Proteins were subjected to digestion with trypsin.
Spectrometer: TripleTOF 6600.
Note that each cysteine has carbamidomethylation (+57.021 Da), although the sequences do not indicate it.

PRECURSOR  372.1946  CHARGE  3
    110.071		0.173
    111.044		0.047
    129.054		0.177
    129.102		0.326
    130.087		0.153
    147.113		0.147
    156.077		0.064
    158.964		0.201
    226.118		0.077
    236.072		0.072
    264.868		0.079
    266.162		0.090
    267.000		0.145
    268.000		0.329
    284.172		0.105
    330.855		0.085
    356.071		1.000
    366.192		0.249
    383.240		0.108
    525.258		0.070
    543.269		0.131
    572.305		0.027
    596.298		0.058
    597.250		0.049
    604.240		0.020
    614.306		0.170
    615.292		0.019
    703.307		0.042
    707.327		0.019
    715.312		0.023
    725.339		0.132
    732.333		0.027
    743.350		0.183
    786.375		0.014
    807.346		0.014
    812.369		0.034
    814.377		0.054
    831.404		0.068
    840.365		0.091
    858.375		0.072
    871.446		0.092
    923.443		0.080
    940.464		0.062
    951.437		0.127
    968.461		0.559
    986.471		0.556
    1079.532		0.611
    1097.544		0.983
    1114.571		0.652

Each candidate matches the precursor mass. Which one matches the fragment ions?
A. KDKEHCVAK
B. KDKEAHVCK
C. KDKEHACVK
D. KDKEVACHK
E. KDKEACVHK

E

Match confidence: confident
Annotated peaks: 110.071 = imm H | 129.102 = y1-H2O | 130.087 = y1-NH3 | 147.113 = y1 | 226.118 = b2-H2O | 266.162 = y2-H2O | 284.172 = y2 | 366.192 = parent-H2O^3 | 383.240 = y3 | 525.258 = y4-H2O | 543.269 = y4 | 572.305 = b5 | 614.306 = y5 | 715.312 = b6-NH3 | 725.339 = y6-H2O | 732.333 = b6 | 743.350 = y6 | 814.377 = b7-NH3 | 831.404 = b7 | 871.446 = y7 | 940.464 = a8 | 951.437 = b8-NH3 | 968.461 = b8 | 986.471 = y8 | 1114.571 = parent